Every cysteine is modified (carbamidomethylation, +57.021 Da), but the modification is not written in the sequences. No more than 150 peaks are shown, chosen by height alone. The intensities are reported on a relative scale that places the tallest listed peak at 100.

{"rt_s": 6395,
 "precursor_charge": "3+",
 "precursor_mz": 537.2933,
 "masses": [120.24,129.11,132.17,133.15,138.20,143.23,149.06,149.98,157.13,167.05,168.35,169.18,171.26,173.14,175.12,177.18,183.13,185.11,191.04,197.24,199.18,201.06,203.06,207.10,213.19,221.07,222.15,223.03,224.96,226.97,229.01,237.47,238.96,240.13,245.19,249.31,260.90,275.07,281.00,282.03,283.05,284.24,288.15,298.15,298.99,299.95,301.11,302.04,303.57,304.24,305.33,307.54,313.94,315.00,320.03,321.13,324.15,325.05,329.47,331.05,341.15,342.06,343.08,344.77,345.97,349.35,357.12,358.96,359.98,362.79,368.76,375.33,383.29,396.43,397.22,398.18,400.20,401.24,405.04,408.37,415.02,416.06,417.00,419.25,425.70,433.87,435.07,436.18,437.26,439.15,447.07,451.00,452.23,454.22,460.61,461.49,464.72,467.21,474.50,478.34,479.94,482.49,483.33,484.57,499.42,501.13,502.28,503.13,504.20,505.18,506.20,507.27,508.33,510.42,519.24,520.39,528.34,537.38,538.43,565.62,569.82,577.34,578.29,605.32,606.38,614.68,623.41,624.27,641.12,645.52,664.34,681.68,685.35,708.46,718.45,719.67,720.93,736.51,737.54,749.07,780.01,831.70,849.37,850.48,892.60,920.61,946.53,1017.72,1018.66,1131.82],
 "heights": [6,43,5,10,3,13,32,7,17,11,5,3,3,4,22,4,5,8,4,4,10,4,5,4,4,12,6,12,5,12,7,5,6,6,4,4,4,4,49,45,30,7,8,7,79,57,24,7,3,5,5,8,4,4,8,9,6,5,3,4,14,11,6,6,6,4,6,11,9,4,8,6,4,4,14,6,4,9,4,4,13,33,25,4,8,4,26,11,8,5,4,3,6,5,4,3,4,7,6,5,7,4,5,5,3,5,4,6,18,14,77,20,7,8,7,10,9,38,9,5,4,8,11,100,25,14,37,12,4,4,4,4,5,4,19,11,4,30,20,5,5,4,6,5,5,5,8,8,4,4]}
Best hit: GVPEPLADLIVAMER (99%)
Elemental formula: C71H120N18O22S
Calculated mass: 1608.8545 Da
Error: +2.2 ppm
Bonds covered: 9 of 14
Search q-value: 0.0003
From protein: Uncharacterized protein (BK022_07670, A0A1S1P919)
Species: Methylorubrum extorquens
Residues whose order the peaks leave open: G1-V2, P3-E4, P5-A7
Annotation: 175.12 (y1) | 304.24 (y2) | 435.07 (y3) | 506.20 (y4) | 605.32 (y5) | 416.06 (y7 2+) | 946.53 (y8) | 614.68 (y11 2+) | 157.13 (b2) | 383.29 (b4) | 664.34 (b7) | 129.11 (a2) | 718.45 (y6 or b14 2+) | 436.18 (y3 isotope) | 507.27 (y4 isotope) | 606.38 (y5 isotope)

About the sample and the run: The material is from Methylorubrum extorquens PA1. Sample conditions: strain: PA1; material: bacterial cells. The enzyme used for digestion was trypsin. Instrument: Orbitrap Fusion (fragmentation by HCD). Fragment masses are of low resolution, good to about 0.5 m/z.